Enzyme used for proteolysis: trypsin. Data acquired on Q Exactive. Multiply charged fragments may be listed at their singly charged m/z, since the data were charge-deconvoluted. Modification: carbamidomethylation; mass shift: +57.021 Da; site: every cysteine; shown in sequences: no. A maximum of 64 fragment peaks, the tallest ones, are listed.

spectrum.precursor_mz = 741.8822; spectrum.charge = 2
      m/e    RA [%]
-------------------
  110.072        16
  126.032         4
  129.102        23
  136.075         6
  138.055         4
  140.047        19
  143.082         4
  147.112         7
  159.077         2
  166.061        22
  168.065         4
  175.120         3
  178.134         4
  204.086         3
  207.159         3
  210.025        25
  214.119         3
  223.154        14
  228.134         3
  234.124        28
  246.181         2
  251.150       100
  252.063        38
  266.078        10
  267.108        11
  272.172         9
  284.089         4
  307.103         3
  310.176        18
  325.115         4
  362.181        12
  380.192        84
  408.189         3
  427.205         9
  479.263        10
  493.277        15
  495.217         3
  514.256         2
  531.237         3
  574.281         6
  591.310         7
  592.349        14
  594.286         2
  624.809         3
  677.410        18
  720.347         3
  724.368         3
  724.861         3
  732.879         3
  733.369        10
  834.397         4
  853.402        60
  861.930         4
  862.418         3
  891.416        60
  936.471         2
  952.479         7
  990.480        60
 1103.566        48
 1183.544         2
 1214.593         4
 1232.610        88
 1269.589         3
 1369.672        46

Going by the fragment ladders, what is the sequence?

With m/z 741.8822 and charge 2+, the precursor has a neutral mass of 1481.750 Da.

y series (read from the C-terminus; start 19.018, water plus a proton):
y1 175.120: +156.102 = R
y(n) 591.310: +416.190 = a gap (residues unknown)
y(n) 720.347: +129.037 = E
y(n) 834.397: +114.050 = N
y(n) 891.416: +57.019 = G
y(n) 990.480: +99.064 = V
y(n) 1103.566: +113.086 = L/I
y(n) 1232.610: +129.044 = E
y(n) 1369.672: +137.062 = H
From the final y ion to the full peptide (MH+): 113.09 = L/I

b series read N-terminus first; origin at a proton (1.007):
b2 251.150: +250.143 = maybe H + L/I; order not shown
b3 380.192: +129.042 = E
b4 493.277: +113.085 = L/I
b5 592.349: +99.072 = V

Reading, N- to C-terminus: LHELVGNE<gap 416.190>R (unresolved stretches are given as masses). I and L are not distinguished.

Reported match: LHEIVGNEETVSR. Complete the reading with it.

ETVS accounts for the 416.190 gap (calc. 416.191).
The peptide's calculated mass is 1481.747 Da.

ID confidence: very strong
Interpreted peaks:
ion	m/z
y1	175.12
y5	591.31
y6	720.35
y7	834.40
y8	891.42
y9	990.48
y10	1103.57
y11	1232.61
y12	1369.67
b2	251.15
b3	380.19
b4	493.28
b5	592.35
y5-17	574.28
y11-18	1214.59
b3-18	362.18
a2	223.15
prec-18^2	732.88
prec-17^2	733.37
HE internal	267.11
HEIV internal	479.26
imm(H)	110.07